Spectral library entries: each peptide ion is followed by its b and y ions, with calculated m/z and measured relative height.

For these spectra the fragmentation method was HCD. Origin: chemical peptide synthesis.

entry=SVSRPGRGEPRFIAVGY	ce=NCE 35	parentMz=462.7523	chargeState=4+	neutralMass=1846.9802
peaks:
	[182.0812:80] "y1"
	[187.1077:9] "b2"
	[239.1026:43] "y2"
	[393.8829:18] "b11^3"
	[430.2408:2] "b4"
	[442.9057:12] "b12^3"
	[463.7438:15] "b9^2"
	[480.6004:32] "b13^3"
	[504.2794:100] "b14^3"
	[527.2936:2] "b5"
	[537.3022:32] "b15^3"
	[554.6339:85] "y15^3"
	[556.3094:59] "b16^3"
	[587.6567:16] "y16^3"
	[590.3207:2] "b11^2"
	[663.8549:2] "b12^2"
	[709.8806:7] "y13^2"
	[720.3969:5] "b13^2"
	[755.9155:17] "b14^2"
	[922.5145:2] "y8"
//

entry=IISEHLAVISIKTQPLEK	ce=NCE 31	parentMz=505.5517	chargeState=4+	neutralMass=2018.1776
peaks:
	[147.1128:25] "y1"
	[227.1754:20] "b2"
	[276.1554:16] "y2"
	[290.6581:1] "b5^2"
	[347.2001:1] "b6^2"
	[358.2029:4] "y6^2"
	[389.2395:2] "y3"
	[422.2504:19] "y7^2"
	[478.7924:7] "y8^2"
	[486.2922:51] "y4"
	[522.3084:25] "y9^2"
	[526.3189:62] "y14^3"
	[569.3331:7] "y15^3"
	[578.8505:18] "y10^2"
	[580.3090:14] "b5"
	[598.3438:100] "y16^3"
	[614.3508:7] "y5"
	[628.3846:11] "y11^2"
	[636.0385:48] "y17^3"
	[663.9032:34] "y12^2"
	[693.3930:4] "b6"
	[715.3985:56] "y6"
	[720.4453:30] "y13^2"
	[764.4301:6] "b7"
	[788.9747:18] "y14^2"
	[843.4935:36] "y7"
	[853.4960:4] "y15^2"
	[863.4985:10] "b8"
	[897.0120:6] "y16^2"
	[956.5775:9] "y8"
	[1043.6095:20] "y9"
	[1156.6936:7] "y10"
	[1255.7620:2] "y11"
	[1326.7991:3] "y12"
//

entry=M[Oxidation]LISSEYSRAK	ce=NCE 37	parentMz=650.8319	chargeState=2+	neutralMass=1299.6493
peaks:
	[147.1128:2] "y1"
	[218.1499:2] "y2"
	[261.1267:36] "b2"
	[374.2108:30] "b3"
	[420.7141:2] "y7^2"
	[461.2831:6] "y4"
	[464.2302:3] "y8^2"
	[520.7722:2] "y9^2"
	[624.3464:19] "y5"
	[753.3890:10] "y6"
	[840.4210:26] "y7"
	[927.4531:100] "y8"
	[1040.5371:50] "y9"
	[1153.6212:6] "y10"
//

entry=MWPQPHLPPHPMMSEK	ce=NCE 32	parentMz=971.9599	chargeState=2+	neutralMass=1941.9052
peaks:
	[147.1128:2] "y1"
	[318.1271:15] "b2"
	[363.1874:5] "y3"
	[415.1798:2] "b3"
	[494.2279:5] "y4"
	[527.2465:3] "y9^2"
	[543.2384:2] "b4"
	[625.2684:2] "y5"
	[652.3179:2] "y11^2"
	[700.8443:18] "y12^2"
	[722.3212:29] "y6"
	[777.3501:4] "b6"
	[813.4000:21] "y14^2"
	[859.3801:10] "y7"
	[890.4341:11] "b7"
	[906.4396:4] "y15^2"
	[956.4329:8] "y8"
	[1053.4856:100] "y9"
	[1166.5697:14] "y10"
	[1221.5986:2] "b10"
	[1303.6285:3] "y11"
	[1400.6814:33] "y12"
	[1625.7927:9] "y14"
//

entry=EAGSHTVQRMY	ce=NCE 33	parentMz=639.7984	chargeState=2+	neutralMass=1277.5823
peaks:
	[182.0812:8] "y1"
	[201.0870:4] "b2"
	[313.1216:5] "y2"
	[467.7318:37] "y7^2"
	[469.2228:17] "y3"
	[482.1994:13] "b5"
	[483.7412:15] "b9^2"
	[511.2478:8] "y8^2"
	[539.7585:28] "y9^2"
	[549.2615:25] "b10^2"
	[575.2771:27] "y10^2"
	[583.2471:8] "b6"
	[597.2814:35] "y4"
	[682.3155:3] "b7"
	[696.3497:53] "y5"
	[797.3975:100] "y6"
	[810.3741:3] "b8"
	[934.4564:29] "y7"
	[1021.4884:5] "y8"
	[1078.5099:15] "y9"
//

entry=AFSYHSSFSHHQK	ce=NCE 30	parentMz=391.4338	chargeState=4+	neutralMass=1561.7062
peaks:
	[147.1128:26] "y1"
	[206.6188:11] "y3^2"
	[219.1128:22] "b2"
	[275.1714:23] "y2"
	[318.6642:6] "y5^2"
	[365.5091:62] "y9^3"
	[392.1985:5] "y6^2"
	[412.2303:71] "y3"
	[419.8635:22] "y10^3"
	[435.7145:18] "y7^2"
	[448.8742:34] "y11^3"
	[479.2305:57] "y8^2"
	[497.8970:16] "y12^3"
	[547.7599:100] "y9^2"
	[549.2892:25] "y4"
	[629.2916:22] "y10^2"
	[636.3212:31] "y5"
	[672.8076:37] "y11^2"
	[783.3896:17] "y6"
	[870.4217:27] "y7"
	[957.4537:57] "y8"
//

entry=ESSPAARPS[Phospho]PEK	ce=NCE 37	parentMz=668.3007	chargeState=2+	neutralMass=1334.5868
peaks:
	[147.1128:100] "y1"
	[217.0819:30] "b2"
	[276.1554:13] "y2"
	[304.1139:12] "b3"
	[373.2082:76] "y3"
	[401.1667:8] "b4"
	[516.7473:47] "y9^2"
	[560.2634:30] "y10^2"
	[637.2593:12] "y5"
	[699.3420:47] "b7"
	[864.3975:19] "y7"
	[1032.4874:56] "y9"
	[1119.5194:13] "y10"
//

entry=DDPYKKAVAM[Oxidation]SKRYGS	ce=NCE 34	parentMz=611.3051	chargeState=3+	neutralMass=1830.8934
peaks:
	[106.0499:19] "y1"
	[163.0713:4] "y2"
	[231.0612:44] "b2"
	[305.6690:4] "y5^2"
	[328.1139:22] "b3"
	[349.1850:11] "y6^2"
	[409.7058:4] "b7^2"
	[422.7027:19] "y7^2"
	[458.2213:30] "y8^2"
	[482.2358:19] "y4"
	[507.7555:15] "y9^2"
	[543.2740:37] "y10^2"
	[607.3215:100] "y11^2"
	[610.3307:22] "y5"
	[671.3690:96] "y12^2"
	[697.3628:67] "y6"
	[747.3672:7] "b6"
	[752.9007:67] "y13^2"
	[753.8903:11] "b13^2"
	[801.4271:63] "y14^2"
	[818.4043:4] "b7"
	[844.3982:22] "y7"
	[915.4353:30] "y8"
	[917.4727:4] "b8"
	[1014.5037:11] "y9"
	[1085.5408:15] "y10"
	[1213.6357:7] "y11"
//

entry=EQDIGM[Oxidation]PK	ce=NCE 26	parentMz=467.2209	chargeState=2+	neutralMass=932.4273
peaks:
	[147.1128:3] "y1"
	[244.1656:35] "y2"
	[258.1085:5] "b2"
	[373.1354:2] "b3"
	[391.2010:6] "y3"
	[402.6996:3] "y7^2"
	[448.2224:100] "y4"
	[561.3065:18] "y5"
	[676.3334:53] "y6"
	[804.3920:1] "y7"
//

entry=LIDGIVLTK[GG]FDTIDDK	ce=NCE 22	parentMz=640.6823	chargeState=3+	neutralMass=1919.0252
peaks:
	[227.1754:20] "b2"
	[262.1397:3] "y2"
	[342.2024:4] "b3"
	[377.1667:2] "y3"
	[399.2238:3] "b4"
	[512.3079:2] "b5"
	[548.2695:3] "y8^2"
	[591.2985:3] "y5"
	[598.7933:5] "y9^2"
	[611.3763:3] "b6"
	[655.3353:6] "y10^2"
	[704.8696:12] "y11^2"
	[706.3254:4] "y6"
	[724.4603:1] "b7"
	[761.4116:2] "y12^2"
	[789.9223:9] "y13^2"
	[847.4358:100] "y14^2"
	[853.3938:6] "y7"
	[903.9778:10] "y15^2"
	[1095.5317:2] "y8"
	[1196.5793:3] "y9"
	[1309.6635:2] "y10"
//

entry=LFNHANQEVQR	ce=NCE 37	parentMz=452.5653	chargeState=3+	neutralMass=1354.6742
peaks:
	[175.1190:81] "y1"
	[256.6344:2] "b4^2"
	[261.1598:9] "b2"
	[303.1775:56] "y2"
	[349.1745:2] "b6^2"
	[402.2459:95] "y3"
	[491.2467:24] "y8^2"
	[512.2616:9] "b4"
	[531.2885:40] "y4"
	[583.2987:11] "b5"
	[621.8024:4] "y10^2"
	[659.3471:23] "y5"
	[697.3416:9] "b6"
	[773.3900:69] "y6"
	[844.4272:100] "y7"
	[981.4861:15] "y8"
//

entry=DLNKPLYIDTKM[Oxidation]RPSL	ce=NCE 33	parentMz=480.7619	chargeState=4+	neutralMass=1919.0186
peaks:
	[132.1019:100] "y1"
	[219.1339:5] "y2"
	[229.1183:32] "b2"
	[316.1867:5] "y3"
	[343.1612:2] "b3"
	[374.2127:17] "y6^2"
	[424.7366:49] "y7^2"
	[471.2562:8] "b4"
	[472.2878:8] "y4"
	[479.2738:5] "b8^2"
	[482.2500:24] "y8^2"
	[483.9305:3] "y12^3"
	[526.6288:3] "y13^3"
	[538.7921:22] "y9^2"
	[564.6431:10] "y14^3"
	[568.3090:8] "b5"
	[619.3232:19] "y5"
	[620.3237:29] "y10^2"
	[676.8658:7] "y11^2"
	[681.3930:7] "b6"
	[725.3922:46] "y12^2"
	[747.4182:10] "y6"
	[844.4564:5] "b7"
	[846.4611:3] "y14^2"
	[848.4658:7] "y7"
	[963.4928:7] "y8"
	[1076.5769:2] "y9"
//

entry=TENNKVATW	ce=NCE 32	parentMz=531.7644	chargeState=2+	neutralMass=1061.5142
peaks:
	[205.0972:100] "y1"
	[231.0975:63] "b2"
	[306.1448:67] "y2"
	[345.1405:5] "b3"
	[377.1819:3] "y3"
	[379.1956:2] "b7^2"
	[459.1834:11] "b4"
	[587.2784:12] "b5"
	[604.3453:14] "y5"
	[686.3468:28] "b6"
	[718.3882:13] "y6"
	[757.3839:33] "b7"
	[832.4312:44] "y7"
	[858.4316:20] "b8"
	[961.4738:4] "y8"
//